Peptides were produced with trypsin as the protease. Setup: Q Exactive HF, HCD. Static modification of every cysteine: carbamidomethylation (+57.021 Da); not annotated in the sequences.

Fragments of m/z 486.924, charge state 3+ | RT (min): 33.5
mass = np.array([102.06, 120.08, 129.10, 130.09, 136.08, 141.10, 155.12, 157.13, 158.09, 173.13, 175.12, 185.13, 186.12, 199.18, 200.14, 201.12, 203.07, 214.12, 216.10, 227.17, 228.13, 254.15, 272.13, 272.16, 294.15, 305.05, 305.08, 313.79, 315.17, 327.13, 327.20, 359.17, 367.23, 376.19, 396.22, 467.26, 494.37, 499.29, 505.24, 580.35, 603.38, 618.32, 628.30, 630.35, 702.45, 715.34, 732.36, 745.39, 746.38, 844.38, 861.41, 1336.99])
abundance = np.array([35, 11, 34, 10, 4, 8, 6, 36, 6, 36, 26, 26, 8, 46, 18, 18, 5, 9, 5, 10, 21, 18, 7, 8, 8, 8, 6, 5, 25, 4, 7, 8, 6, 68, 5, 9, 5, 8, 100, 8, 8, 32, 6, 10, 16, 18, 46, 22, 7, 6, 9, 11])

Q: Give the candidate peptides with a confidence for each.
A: LASINVENIESNR
Conf.: firm

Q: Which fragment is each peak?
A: y4 at 505.24, y3 at 376.19, y6 at 732.36, a2 at 157.13, internal-SI-CO at 173.13, Imm-E at 102.06, y5 at 618.32, y1 at 175.12, b2 at 185.13, internal-SIN at 315.17, internal-IN at 228.13, b3-H2O at 254.15, internal-IN-CO at 200.14, internal-SI at 201.12, y6-NH3 at 715.34, internal-NV at 214.12, y7 at 861.41, y3-NH3 at 359.17, b3 at 272.16, internal-NV-CO at 186.12, b6-H2O at 580.35, b5 at 499.29, internal-INV at 327.20, y2-NH3 at 272.13, b4-H2O at 367.23, y1-NH3 at 158.09, y7-NH3 at 844.38

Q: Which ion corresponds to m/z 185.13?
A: m/z 185.13 = b2; the first 2 residues (LA), charge 1+.

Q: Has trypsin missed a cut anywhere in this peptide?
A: There are none.

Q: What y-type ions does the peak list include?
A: y1, y3, y4, y5, y6 and y7.